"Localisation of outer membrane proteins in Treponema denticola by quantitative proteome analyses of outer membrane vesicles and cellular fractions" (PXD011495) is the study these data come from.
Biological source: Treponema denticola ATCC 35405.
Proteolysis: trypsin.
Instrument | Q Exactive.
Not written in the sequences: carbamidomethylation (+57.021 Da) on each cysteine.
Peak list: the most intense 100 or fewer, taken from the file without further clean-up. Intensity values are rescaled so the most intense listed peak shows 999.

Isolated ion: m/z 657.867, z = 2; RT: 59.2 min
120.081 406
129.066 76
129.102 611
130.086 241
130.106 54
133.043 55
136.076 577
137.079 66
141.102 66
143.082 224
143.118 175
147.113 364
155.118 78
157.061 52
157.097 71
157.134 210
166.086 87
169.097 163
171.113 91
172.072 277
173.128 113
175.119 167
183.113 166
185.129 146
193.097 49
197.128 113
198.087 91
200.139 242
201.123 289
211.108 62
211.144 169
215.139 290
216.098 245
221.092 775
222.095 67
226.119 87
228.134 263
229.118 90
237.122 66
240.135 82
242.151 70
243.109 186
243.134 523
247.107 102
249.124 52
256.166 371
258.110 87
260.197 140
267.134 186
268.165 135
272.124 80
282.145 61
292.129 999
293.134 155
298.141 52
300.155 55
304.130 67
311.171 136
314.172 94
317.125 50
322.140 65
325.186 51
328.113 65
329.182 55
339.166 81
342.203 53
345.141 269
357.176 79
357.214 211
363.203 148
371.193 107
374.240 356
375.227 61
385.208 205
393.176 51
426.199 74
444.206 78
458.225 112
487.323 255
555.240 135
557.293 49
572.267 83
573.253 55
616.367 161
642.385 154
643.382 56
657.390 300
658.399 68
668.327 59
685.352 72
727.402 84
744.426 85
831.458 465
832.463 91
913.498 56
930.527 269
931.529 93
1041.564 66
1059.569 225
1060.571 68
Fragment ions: y(1)-H2O = 129.10; y(1)-NH3 = 130.09; y(1)-H2O M+1 = 130.11; b(2) = 143.08; y(1) = 147.11; b(3) = 256.17; y(2) = 260.20; AIE internal = 314.17; ELN-H2O internal = 339.17; IEV internal = 342.20; SQE internal = 345.14; ELN internal = 357.18; y(3)-NH3 = 357.21; QEL internal = 371.19; y(3) = 374.24; b(4) = 385.21; EVSQ internal = 444.21; SQEL internal = 458.23; y(4) = 487.32; y(5) = 616.37; y(6)-NH3 = 727.40; y(6) = 744.43; y(7) = 831.46; y(7) M+1 = 832.46; y(8)-NH3 = 913.50; y(8) = 930.53; y(8) M+1 = 931.53; y(9)-H2O = 1041.56; y(9) = 1059.57; y(9) M+1 = 1060.57
Best match: AAIEVSQELNIK
Reliability: 0.99
Theoretical neutral mass: 1313.7191 Da; Backbone bonds with an ion: 10 of 11; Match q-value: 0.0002; Taxon: Treponema denticola; Stretches of unproven order: none